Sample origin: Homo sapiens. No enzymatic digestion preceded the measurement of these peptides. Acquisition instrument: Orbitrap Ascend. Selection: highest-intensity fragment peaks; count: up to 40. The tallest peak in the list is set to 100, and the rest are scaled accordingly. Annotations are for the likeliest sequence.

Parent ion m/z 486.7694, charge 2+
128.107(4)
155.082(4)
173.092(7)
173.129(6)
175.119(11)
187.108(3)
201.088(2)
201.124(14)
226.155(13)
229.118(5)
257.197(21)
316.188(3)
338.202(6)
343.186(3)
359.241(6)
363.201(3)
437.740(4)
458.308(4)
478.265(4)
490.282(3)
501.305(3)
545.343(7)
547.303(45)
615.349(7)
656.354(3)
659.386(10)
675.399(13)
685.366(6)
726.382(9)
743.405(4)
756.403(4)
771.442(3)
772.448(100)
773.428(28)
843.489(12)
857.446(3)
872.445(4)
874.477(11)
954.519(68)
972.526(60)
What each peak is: {"175.119": "y1 +R", "359.241": "y3 +LA", "490.282": "y4 +M", "547.303": "y5 +G", "675.399": "y6 +K", "338.202": "y6^2", "772.448": "y7 +P", "843.489": "y8 +A", "201.088": "b2 +EA", "173.092": "a2", "972.526": "p"}
Call: EAPKGMLAR, probability 99%
PTMs: none
Formula: C41H73N13O12S
Precursor mass error: +2.1 ppm
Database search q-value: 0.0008
Likely interfering peptide: VTNNSVALR, 2+, precursor 487.27. Ions: b2 201.124, y4 458.308, y5 545.343, y6 659.386, y7 773.428, y8 874.477